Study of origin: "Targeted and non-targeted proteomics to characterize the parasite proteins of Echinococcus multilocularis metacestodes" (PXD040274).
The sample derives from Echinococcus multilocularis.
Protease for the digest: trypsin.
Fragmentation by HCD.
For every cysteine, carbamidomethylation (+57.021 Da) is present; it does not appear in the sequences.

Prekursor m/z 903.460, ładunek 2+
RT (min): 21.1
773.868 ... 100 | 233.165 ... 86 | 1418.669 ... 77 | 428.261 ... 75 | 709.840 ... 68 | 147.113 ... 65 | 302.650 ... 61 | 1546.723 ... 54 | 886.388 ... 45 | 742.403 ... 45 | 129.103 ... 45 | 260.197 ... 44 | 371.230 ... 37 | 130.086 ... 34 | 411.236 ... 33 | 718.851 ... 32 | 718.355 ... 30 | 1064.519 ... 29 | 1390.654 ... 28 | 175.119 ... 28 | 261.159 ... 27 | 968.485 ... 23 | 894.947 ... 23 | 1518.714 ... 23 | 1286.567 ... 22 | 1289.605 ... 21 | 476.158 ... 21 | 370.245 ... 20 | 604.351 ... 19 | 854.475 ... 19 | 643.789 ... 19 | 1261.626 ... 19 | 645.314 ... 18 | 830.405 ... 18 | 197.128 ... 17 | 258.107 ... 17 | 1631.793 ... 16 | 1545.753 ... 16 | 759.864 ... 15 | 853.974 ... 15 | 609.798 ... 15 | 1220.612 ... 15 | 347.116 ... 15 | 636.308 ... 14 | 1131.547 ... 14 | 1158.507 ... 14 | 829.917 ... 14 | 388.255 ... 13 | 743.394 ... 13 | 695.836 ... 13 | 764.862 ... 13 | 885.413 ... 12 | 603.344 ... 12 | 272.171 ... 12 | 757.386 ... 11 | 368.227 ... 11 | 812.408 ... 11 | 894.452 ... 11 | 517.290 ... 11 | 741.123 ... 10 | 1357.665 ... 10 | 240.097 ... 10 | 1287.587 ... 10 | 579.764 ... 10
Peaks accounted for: 147.113 (y1 +K) | 260.197 (y2 +I) | 388.255 (y3 +Q) | 517.290 (y4 +E) | 1064.519 (y9) | 1220.612 (y10 +R) | 1357.665 (y11 +H) | 1545.753 (y13 +ST) | 829.917 (y14²⁺ +I) | 261.159 (b2 +FI) | 742.403 (b6) | 968.485 (b8 +PE) | 1131.547 (b9 +Y) | 609.798 (b10²⁺ +S) | 1289.605 (b11 +A) | 645.314 (b11²⁺) | 1418.669 (b12 +E) | 709.840 (b12²⁺) | 1546.723 (b13 +Q) | 773.868 (b13²⁺) | 830.405 (b14²⁺ +I) | 129.103 (y1-H2O) | 130.086 (y1-NH3) | 370.245 (y3-H2O) | 371.230 (y3-NH3) | 636.308 (b11-H2O²⁺) | 764.862 (b13-H2O²⁺) | 233.165 (a2) | 1261.626 (a11) | 894.452 (precursor-H2O²⁺) | 894.947 (precursor-NH3²⁺) | 240.097 (int EQ-H2O) | 258.107 (int EQ)
Putative IDs:
1) FISTHRPEYSAEQIK | 99%
Chemical formula: C81H124N22O25 | Share of listed intensity explained: 60% | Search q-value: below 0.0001 | From protein: Annexin (EmuJ_000041300, A0A087VX61) | Residues: 152-166 | Species: Echinococcus multilocularis | Order taken from the database: S3-T4, P7-E8